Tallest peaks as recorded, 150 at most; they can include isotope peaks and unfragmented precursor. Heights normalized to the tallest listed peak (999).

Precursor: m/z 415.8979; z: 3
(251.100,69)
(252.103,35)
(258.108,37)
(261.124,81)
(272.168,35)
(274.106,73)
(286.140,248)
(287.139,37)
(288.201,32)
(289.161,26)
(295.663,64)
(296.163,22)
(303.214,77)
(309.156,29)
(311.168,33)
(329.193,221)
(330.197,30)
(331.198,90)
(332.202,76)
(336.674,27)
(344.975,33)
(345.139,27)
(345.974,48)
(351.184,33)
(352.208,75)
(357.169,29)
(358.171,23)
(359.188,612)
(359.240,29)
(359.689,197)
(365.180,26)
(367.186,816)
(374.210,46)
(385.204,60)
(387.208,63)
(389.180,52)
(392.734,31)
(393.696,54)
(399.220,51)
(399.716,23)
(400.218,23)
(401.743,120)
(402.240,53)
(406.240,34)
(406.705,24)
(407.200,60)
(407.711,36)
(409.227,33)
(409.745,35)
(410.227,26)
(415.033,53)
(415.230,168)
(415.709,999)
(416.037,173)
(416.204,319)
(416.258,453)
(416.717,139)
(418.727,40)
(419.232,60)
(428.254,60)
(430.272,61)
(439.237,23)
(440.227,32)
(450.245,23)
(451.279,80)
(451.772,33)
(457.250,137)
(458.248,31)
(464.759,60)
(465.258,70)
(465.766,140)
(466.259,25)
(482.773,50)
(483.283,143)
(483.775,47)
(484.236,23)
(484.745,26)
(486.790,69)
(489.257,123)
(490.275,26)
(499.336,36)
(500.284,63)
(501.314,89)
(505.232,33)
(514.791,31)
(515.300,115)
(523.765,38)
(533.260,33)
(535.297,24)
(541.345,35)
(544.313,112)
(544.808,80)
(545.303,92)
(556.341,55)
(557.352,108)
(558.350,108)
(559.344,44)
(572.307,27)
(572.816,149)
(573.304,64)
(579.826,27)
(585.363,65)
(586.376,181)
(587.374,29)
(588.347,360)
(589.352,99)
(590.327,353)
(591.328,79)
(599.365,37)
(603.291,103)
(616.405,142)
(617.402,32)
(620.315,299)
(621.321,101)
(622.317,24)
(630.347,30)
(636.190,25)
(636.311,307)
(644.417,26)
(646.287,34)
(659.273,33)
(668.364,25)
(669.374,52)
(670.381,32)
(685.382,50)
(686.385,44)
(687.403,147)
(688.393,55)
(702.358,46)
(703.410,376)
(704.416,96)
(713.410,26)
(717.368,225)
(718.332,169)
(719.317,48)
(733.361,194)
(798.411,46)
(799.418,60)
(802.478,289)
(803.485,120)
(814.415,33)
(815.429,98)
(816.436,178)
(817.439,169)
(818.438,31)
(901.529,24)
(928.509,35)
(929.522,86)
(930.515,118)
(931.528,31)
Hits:
#1 SADAVVLTGEKR [very strong]
Calculated monoisotopic mass: 1244.6725 Da | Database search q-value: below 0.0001 | Organism: Myxococcus xanthus | Measured neutral mass: 1244.672 Da
Peak assignments:
b3	274.11
y5^2	295.66
y5^2 iso1	296.16
y2	303.21
b4	345.14
y6^2	352.21
y7-H2O^2	392.73
y7^2	401.74
y8^2	451.28
y9^2	486.79
y10-H2O^2	535.30
y10^2	544.31
y5-H2O	572.31
y5-NH3	573.30
y11^2	579.83
y5	590.33
y5 iso1	591.33
y6	703.41
y6 iso1	704.42
y7	802.48
y7 iso1	803.49
b9	814.42

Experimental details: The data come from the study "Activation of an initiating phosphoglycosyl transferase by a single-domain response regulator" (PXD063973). The sample under study is from Myxococcus xanthus DK 1622. Conditions of this sample: strain: DK1622 background; material: cells. The protein sample was treated with trypsin for digestion. These are HCD spectra acquired on Orbitrap Exploris 480.